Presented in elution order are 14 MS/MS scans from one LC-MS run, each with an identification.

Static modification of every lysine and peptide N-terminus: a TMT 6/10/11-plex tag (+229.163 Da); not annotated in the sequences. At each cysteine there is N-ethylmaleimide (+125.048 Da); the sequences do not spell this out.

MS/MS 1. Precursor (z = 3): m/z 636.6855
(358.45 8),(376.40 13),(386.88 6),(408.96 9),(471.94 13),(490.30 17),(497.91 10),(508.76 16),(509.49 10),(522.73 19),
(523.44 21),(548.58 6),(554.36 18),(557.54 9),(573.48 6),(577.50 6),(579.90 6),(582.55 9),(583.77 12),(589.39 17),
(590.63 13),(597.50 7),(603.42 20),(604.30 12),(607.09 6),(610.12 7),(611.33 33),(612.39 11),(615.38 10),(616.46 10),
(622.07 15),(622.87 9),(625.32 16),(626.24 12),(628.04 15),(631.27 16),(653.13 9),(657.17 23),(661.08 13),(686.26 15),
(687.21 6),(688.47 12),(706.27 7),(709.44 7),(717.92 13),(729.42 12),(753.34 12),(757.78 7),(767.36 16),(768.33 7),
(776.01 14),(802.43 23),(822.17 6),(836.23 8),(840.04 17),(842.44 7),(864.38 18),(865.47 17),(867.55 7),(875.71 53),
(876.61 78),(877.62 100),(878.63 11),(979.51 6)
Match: KQTCPYCK
P(correct): 90%
Chemical formula: C77[13C]12H141N16[15N]3O22S2
Labelled peaks: b4^2 at 522.73, y4 at 864.38, y3 at 767.36, y1 at 376.40, b3^2 at 408.96, b2^2 at 358.45, y6^2 at 597.50, y3+i at 768.33

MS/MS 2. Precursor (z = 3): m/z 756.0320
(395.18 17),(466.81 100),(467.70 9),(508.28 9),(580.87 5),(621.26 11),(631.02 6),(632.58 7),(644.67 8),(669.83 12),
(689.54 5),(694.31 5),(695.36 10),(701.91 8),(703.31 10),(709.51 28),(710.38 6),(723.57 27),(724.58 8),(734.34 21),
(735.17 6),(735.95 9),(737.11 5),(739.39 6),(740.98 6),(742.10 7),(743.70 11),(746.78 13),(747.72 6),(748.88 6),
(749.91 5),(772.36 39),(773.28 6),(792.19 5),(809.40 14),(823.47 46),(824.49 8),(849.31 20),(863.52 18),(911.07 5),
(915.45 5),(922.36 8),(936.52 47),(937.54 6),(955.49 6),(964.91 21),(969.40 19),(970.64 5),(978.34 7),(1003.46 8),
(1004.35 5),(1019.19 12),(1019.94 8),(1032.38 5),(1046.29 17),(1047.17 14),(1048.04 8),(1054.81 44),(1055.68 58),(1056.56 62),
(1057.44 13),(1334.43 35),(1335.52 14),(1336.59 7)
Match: VKMDCQECPEGYR
P(correct): 99%
Chemical formula: C91[13C]8H154N22[15N]2O30S3
Labelled peaks: b4^2 at 466.81, b10^2 at 936.52, b8^2 at 823.47, y9 at 1334.43, b7^2 at 709.51, b11^2 at 964.91, y6 at 849.31, y12^2 at 969.40, y3 at 395.18, b12^2 at 1046.29, y9+i at 1335.52, y5 at 621.26, b6^2 at 644.67, y7 at 978.34, b4-NH3 at 915.45, b5^2 at 580.87

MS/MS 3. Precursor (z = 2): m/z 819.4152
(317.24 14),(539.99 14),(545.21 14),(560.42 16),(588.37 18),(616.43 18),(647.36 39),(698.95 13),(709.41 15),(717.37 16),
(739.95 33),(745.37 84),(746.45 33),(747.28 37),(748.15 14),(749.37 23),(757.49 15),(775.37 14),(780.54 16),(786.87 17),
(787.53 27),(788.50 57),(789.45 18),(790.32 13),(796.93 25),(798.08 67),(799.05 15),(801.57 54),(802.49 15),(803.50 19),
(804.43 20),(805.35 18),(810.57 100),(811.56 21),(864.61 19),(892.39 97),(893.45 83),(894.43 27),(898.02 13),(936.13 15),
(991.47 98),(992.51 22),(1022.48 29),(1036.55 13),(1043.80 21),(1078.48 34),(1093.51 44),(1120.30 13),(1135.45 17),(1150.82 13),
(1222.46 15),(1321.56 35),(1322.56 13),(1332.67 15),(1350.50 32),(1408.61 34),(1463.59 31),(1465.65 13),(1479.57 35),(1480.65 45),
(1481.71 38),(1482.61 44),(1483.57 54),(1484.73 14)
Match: SCAEFVSGSQLR
P(correct): 99%
Chemical formula: C67[13C]4H113N18[15N]O23S
Labelled peaks: p-H2O^2 at 810.57, b6 at 991.47, b5 at 892.39, b4 at 745.37, y8 at 893.45, y10 at 1093.51, y6 at 647.36, y11 at 1321.56, b7 at 1078.48, b10 at 1350.50, b11 at 1463.59, y9 at 1022.48, y8+i at 894.43, b6+i at 992.51, a3 at 588.37, b8 at 1135.45, a4 at 717.37, y5 at 560.42, b10-H2O at 1332.67, b9 at 1222.46, b2 at 545.21, b1 at 317.24, y11+i at 1322.56

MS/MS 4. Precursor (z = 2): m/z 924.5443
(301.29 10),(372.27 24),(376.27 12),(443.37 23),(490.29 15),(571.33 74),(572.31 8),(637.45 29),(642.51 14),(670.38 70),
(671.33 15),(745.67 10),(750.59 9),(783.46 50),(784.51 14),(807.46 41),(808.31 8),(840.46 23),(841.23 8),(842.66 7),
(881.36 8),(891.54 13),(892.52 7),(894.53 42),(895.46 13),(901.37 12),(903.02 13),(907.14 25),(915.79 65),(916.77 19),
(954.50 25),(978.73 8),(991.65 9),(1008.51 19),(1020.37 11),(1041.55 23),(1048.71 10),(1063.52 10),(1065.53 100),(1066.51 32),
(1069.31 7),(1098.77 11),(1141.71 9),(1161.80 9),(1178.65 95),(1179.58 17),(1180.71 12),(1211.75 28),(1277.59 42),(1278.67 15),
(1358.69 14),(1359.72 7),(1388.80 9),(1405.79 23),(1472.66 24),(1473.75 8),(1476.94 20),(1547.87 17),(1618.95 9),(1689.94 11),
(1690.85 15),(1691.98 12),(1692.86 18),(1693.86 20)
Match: AAAQVLGNSGLFNK
P(correct): 99%
Chemical formula: C77[13C]8H140N20[15N]2O23
Labelled peaks: y8 at 1065.53, y9 at 1178.65, b4 at 571.33, b5 at 670.38, p-H2O^2 at 915.79, b6 at 783.46, y10 at 1277.59, y6 at 894.53, y5 at 807.46, y8+i at 1066.51, y3 at 637.45, b11 at 1211.75, b8 at 954.50, b2 at 372.27, b13 at 1472.66, b3 at 443.37, b7 at 840.46, b9 at 1041.55, y11 at 1405.79, y12 at 1476.94, y7 at 1008.51, y13 at 1547.87, y9+i at 1179.58, y2 at 490.29, b5+i at 671.33, y10+i at 1278.67, b6+i at 784.51, b12 at 1358.69, y6+i at 895.46, y1 at 376.27, b1 at 301.29, y11-NH3 at 1388.80, y4 at 750.59, b13+i at 1473.75, b4+i at 572.31, y5+i at 808.31, b12+i at 1359.72

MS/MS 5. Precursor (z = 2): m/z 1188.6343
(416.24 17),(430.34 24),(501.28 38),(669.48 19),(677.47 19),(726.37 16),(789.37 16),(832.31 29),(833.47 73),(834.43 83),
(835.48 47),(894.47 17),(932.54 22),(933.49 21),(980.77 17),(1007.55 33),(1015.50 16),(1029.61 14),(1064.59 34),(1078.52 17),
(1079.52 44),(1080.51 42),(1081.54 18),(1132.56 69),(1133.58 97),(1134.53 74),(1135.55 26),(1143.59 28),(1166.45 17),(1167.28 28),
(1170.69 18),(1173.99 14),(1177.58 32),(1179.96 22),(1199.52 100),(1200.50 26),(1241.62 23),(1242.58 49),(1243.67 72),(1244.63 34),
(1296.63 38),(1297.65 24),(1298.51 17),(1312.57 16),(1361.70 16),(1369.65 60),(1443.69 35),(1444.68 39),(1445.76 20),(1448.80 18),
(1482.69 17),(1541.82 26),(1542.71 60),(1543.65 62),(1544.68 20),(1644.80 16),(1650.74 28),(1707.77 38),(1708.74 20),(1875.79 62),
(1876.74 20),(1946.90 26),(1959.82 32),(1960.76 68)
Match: AEAPAGPALGLPSPEVESGLER
P(correct): 99%
Chemical formula: C101[13C]4H171N26[15N]O35
Labelled peaks: y11 at 1199.52, y19 at 1875.79, y13 at 1369.65, y17 at 1707.77, b3 at 501.28, b10 at 1064.59, b9 at 1007.55, b11 at 1177.58, y16 at 1650.74, y11+i at 1200.50, y20 at 1946.90, b2 at 430.34, y19+i at 1876.74, y17+i at 1708.74, b5 at 669.48, y14 at 1482.69, b8 at 894.47, y9 at 1015.50, y7 at 789.37, y12 at 1312.57, b6 at 726.37, b13 at 1361.70, y21-H2O^2 at 1029.61

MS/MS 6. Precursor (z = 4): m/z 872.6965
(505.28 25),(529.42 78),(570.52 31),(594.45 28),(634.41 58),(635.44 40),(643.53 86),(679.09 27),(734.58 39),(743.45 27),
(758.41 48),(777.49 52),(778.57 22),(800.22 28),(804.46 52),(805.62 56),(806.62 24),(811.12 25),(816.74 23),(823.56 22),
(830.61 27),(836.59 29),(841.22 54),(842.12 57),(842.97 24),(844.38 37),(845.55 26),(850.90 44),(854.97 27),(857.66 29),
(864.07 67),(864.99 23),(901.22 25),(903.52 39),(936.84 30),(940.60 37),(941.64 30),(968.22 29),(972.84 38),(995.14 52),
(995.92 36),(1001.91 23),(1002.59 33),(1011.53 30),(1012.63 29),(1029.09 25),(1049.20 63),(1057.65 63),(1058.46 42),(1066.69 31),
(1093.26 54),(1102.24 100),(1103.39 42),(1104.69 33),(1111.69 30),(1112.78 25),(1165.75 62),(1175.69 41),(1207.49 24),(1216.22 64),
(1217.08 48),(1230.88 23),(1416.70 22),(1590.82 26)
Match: VLSSTINNQVAEADEAAEEETPDSPGVEK
P(correct): 90%
Chemical formula: C141[13C]8H241N35[15N]2O58
Labelled peaks: y19^2 at 1102.24, b3 at 529.42, y8 at 1057.65, b20^2 at 1165.75, y5 at 758.41, y8+i at 1058.46, y14^2 at 844.38, y18^2 at 1066.69, b16^2 at 936.84, b14^2 at 836.59, b6 at 830.61, b11^2 at 679.09, b12^2 at 743.45, b15^2 at 901.22, y2 at 505.28, y17^2 at 1001.91, y11 at 1416.70

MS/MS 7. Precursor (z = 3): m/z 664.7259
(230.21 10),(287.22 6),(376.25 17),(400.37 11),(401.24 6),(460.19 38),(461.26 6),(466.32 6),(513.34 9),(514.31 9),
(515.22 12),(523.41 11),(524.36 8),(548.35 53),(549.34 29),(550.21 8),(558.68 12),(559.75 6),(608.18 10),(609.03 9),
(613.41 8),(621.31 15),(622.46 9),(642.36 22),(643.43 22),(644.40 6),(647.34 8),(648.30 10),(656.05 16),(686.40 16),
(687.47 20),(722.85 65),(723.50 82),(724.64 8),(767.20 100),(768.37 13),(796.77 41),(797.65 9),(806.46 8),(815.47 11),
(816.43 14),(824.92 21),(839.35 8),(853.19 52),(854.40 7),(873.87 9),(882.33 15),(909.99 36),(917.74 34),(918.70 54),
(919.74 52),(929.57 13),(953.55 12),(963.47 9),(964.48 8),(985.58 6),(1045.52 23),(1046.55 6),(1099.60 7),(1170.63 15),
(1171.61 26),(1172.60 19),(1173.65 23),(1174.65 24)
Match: DDIKVSVNDFIIR
P(correct): 99%
Chemical formula: C84[13C]8H152N20[15N]2O26
Labelled peaks: y11^2 at 767.20, b9^2 at 722.85, y4 at 548.35, b11^2 at 853.19, b10^2 at 796.77, b2 at 460.19, b12^2 at 909.99, y12^2 at 824.92, y8 at 963.47, b6-NH3 at 1099.60, b2+i at 461.26, b3^2 at 287.22

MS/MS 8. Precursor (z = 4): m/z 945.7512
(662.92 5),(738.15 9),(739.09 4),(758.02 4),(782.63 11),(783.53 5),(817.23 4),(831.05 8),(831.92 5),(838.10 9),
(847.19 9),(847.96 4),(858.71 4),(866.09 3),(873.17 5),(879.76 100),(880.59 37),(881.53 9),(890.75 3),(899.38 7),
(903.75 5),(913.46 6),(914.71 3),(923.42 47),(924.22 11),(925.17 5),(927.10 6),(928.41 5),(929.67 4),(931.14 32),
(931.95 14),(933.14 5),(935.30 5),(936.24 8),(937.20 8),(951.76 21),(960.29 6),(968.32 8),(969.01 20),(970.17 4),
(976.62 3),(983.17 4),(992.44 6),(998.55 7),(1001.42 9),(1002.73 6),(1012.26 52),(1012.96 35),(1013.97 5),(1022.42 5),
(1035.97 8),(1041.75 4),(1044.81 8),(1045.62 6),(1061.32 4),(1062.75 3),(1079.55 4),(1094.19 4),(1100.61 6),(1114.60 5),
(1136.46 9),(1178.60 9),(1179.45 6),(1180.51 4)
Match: SPGAFDMSGVGGSLAESVGSPPPAATPTPTPPTRK
P(correct): 90%
Chemical formula: C160[13C]8H269N41[15N]2O53S
Labelled peaks: y15^2 at 879.76, b20^2 at 1012.26, y16^2 at 923.42, b18-H2O^2 at 931.14, y17^2 at 951.76, y13^2 or b15^2 at 782.63, b10 at 1178.60, y18^2 at 1001.42, y14^2 at 831.05, b19^2 at 968.32, y19^2 at 1044.81, b10+i at 1179.45, b8 at 1022.42, b9 at 1079.55

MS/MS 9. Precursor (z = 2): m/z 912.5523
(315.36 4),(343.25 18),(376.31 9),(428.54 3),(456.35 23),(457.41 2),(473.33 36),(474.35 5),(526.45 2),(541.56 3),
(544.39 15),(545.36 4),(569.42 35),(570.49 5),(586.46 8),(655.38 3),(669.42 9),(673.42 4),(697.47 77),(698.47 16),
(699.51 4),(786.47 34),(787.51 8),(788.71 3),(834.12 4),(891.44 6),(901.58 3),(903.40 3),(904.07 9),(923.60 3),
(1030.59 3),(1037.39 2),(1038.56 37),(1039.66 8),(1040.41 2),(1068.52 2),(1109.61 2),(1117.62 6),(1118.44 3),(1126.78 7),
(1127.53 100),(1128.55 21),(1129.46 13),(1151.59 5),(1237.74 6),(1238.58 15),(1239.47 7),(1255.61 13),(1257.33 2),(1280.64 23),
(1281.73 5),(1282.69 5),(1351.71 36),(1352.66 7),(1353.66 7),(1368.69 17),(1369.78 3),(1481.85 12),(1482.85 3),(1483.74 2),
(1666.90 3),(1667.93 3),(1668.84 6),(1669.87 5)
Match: LLLQPEDLEAPK
P(correct): 99%
Chemical formula: C78[13C]8H144N16[15N]2O24
Labelled peaks: y8 at 1127.53, b4 at 697.47, b7 at 1038.56, b10 at 1351.71, y2 at 473.33, b3 at 569.42, y5 at 786.47, b9 at 1280.64, b2 at 456.35, y8+i at 1128.55, b1 at 343.25, y10 at 1368.69, b4+i at 698.47, y9-NH3 at 1238.58, y3 at 544.39, y9 at 1255.61, y11 at 1481.85, a4 at 669.42, y1 at 376.31, b7+i at 1039.66, y5+i at 787.51, b10+i at 1352.66, y9-NH3+i at 1239.47, y9-H2O at 1237.74, b8 at 1151.59, y2+i at 474.35, b9+i at 1281.73, b3+i at 570.49, y4 at 673.42, a1 at 315.36, y3+i at 545.36, a3 at 541.56, y10+i at 1369.78, y11+i at 1482.85, y7 at 1030.59, y6 at 901.58, b6 at 923.60, y4-H2O at 655.38, b2+i at 457.41, y8-H2O at 1109.61

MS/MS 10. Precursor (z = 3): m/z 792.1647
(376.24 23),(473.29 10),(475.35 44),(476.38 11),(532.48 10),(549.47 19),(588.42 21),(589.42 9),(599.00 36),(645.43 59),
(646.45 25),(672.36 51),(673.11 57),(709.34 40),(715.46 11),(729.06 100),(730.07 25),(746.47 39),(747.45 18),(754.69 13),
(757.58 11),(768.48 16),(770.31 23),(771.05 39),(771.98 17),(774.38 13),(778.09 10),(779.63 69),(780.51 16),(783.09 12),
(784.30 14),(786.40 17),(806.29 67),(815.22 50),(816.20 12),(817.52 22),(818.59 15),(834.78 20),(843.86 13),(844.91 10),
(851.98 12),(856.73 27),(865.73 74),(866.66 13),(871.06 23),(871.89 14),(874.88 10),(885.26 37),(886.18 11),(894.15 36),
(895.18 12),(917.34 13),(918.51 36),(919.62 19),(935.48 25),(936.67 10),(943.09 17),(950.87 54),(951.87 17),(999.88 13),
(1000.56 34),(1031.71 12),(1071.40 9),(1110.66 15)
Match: DIKPANVFITATGIVK
P(correct): 99%
Chemical formula: C102[13C]12H191N22[15N]3O28
Labelled peaks: b9^2 at 729.06, b12^2 at 865.73, b10^2 at 779.63, y4 at 645.43, b14^2 at 950.87, b8^2 at 672.36, b11^2 at 815.22, y2 at 475.35, y5 at 746.47, b7^2 at 599.00, b13^2 at 894.15, y7 at 918.51, b15^2 at 1000.56, y4+i at 646.45, y1 at 376.24, y6 at 817.52, y3 at 588.42, b6^2 at 549.47, y7+i at 919.62, y5+i at 747.45, p-H2O^3 at 786.40, y6+i at 818.59, y8 at 1031.71, y2+i at 476.38, y3+i at 589.42

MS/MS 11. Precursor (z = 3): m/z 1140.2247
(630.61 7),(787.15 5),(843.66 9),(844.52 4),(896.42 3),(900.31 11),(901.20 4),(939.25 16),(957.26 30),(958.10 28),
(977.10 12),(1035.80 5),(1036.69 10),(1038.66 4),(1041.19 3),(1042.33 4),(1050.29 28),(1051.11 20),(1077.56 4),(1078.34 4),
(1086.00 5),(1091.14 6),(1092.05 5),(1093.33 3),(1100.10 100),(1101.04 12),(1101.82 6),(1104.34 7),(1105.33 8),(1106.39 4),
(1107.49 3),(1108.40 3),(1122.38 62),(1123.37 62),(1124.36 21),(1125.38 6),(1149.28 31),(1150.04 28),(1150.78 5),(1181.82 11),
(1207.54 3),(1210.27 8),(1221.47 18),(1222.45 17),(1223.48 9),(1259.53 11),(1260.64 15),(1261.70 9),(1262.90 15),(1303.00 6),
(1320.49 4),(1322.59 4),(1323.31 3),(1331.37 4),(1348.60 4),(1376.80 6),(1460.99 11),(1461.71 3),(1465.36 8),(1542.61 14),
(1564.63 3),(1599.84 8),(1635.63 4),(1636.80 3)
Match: TCDIKDPSQNINWVVPEGGGGPAYNGM(+15.99)
P(correct): 90%
Chemical formula: C143[13C]8H230N36[15N]2O48S2
Labelled peaks: y12 at 1122.38, b15^2 at 1149.28, b12^2 at 957.26, b13^2 at 1050.29, y13 at 1221.47, y13+i at 1222.45, b11^2 at 900.31, b6 at 1259.53, b10^2 at 843.66, y12-NH3 at 1105.33, y12-H2O at 1104.34, y12-NH3+i at 1106.39, y14 at 1320.49, y10 at 896.42

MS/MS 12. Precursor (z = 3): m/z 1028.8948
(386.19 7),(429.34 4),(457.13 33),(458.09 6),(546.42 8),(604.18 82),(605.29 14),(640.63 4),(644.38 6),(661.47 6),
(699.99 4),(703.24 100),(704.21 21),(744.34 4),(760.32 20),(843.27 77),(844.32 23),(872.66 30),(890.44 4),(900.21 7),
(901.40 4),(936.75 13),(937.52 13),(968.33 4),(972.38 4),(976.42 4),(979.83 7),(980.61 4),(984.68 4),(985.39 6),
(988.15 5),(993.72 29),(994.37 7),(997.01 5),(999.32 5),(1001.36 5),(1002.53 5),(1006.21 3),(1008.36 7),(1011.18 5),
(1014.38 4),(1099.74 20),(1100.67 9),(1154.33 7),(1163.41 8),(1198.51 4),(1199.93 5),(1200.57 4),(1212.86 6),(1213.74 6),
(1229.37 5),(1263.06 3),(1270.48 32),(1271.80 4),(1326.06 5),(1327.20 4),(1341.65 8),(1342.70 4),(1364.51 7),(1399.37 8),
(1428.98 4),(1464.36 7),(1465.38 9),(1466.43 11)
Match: QCTGVWNQKDELPIEVDLGK
P(correct): 99%
Chemical formula: C129[13C]12H225N30[15N]3O41S
Labelled peaks: b5 at 843.27, b17^2 at 1270.48, b10^2 at 872.66, b12^2 at 993.72, b5+i at 844.32, y5 at 760.32, y8 at 1099.74, b11^2 at 936.75, y8+i at 1100.67, y10 at 1341.65, y3 at 546.42, a6 at 1001.36, y10+i at 1342.70, b4 at 744.34

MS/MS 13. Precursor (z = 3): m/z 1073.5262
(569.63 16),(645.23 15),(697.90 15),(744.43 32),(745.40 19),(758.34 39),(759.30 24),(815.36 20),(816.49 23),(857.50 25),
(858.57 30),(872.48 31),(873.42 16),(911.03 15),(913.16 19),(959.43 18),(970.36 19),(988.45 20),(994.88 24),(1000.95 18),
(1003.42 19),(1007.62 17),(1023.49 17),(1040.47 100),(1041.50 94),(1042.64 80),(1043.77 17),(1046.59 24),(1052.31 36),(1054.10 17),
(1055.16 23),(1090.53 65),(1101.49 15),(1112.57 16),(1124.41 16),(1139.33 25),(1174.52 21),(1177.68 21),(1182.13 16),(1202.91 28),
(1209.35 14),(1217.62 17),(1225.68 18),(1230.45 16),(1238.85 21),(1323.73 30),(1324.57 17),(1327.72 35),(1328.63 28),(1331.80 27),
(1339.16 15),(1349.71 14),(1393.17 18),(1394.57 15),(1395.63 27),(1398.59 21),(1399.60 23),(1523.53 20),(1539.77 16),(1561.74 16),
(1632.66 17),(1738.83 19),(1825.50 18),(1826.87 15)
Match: AQEADAGPAPWASGPNAACELVLTTMHR
P(correct): 99%
Chemical formula: C136[13C]4H217N38[15N]O44S2
Labelled peaks: b9 at 1040.47, y6 at 758.34, y10 at 1327.72, b5 at 744.43, b7 at 872.48, b11 at 1323.73, y10+i at 1328.63, y22^2 at 1202.91, y26^2 at 1395.63, y7 at 857.50, y6+i at 759.30, y11+i at 1399.60, y11 at 1398.59, y21^2 at 1174.52, b6 at 815.36, y16^2 at 913.16, b5+i at 745.40, b11+i at 1324.57, b9-NH3 at 1023.49, b7+i at 873.42, b17^2 at 911.03, y5 at 645.23

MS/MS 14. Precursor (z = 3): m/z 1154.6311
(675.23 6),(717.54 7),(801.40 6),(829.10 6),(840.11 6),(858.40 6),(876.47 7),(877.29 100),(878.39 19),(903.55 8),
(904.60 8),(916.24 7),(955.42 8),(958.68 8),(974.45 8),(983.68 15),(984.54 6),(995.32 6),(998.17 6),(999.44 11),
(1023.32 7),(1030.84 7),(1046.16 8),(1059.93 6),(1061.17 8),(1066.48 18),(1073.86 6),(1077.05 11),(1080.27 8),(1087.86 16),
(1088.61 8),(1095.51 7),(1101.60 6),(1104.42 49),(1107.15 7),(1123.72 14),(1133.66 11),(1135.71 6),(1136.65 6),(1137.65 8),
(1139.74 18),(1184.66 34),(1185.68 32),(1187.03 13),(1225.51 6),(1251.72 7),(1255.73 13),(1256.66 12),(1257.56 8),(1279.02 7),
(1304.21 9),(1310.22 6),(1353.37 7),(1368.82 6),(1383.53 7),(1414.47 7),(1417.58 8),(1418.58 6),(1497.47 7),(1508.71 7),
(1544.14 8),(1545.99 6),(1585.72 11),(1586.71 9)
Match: AVEMSEEADILSVSQFQLAPAILQGQTK
P(correct): 90%
Chemical formula: C147[13C]8H255N35[15N]2O49S
Labelled peaks: b18^2 at 1104.42, y9 at 1184.66, b19^2 at 1139.74, y8 at 1087.86, b16^2 at 983.68, y10 at 1255.73, y10+i at 1256.66, y7-NH3 at 999.44, b13-H2O at 1585.72, b13-H2O+i at 1586.71, b11 at 1417.58, y6 at 903.55, y17^2 at 1023.32, b6 at 876.47, b6-H2O at 858.40, y11 at 1368.82, b11+i at 1418.58

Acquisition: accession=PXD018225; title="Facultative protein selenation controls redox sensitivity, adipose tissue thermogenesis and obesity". Organism: Mus musculus. Proteolytic enzyme: trypsin. Fragmentation was carried out by CID, with LTQ Orbitrap Velos as the instrument. Fragment tolerance: 0.5 m/z.